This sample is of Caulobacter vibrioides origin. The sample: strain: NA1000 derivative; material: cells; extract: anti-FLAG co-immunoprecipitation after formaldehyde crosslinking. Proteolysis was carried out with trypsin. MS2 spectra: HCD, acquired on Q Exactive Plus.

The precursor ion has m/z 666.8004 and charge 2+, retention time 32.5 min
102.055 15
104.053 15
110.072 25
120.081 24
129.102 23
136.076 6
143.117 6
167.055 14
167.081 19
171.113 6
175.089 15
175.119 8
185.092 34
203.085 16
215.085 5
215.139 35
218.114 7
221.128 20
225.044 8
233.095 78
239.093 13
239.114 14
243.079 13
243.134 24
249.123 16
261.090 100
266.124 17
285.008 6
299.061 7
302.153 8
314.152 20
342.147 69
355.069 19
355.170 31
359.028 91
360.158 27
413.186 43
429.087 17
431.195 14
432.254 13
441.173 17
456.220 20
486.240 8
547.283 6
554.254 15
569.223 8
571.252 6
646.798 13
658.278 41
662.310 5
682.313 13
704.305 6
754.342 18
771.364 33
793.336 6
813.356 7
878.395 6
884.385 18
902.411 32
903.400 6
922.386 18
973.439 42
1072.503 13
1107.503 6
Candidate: EMVAMLSDTHQA (99%)
Chemical formula: C54H89N15O20S2
Monoisotopic mass: 1331.5850 Da
Intensity explained: 58%
Bond coverage: 9 of 11
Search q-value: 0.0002
Termini: one end was not made by the enzyme
Marked peaks:
218.114: y2
355.170: y3
456.220: y4
571.252: y5
658.278: y6
771.364: y7
902.411: y8
973.439: y9
1072.503: y10
261.090: b2
360.158: b3
431.195: b4
754.342: y7-NH3
884.385: y8-H2O
243.079: b2-H2O
342.147: b3-H2O
413.186: b4-H2O
102.055: a1
233.095: a2
143.117: internal VA-CO
171.113: internal VA
175.089: internal AM-CO
203.085: internal AM
239.114: internal TH
266.124: internal HQ
302.153: internal MVA
441.173: internal SDTH
104.053: Imm-M
110.072: Imm-H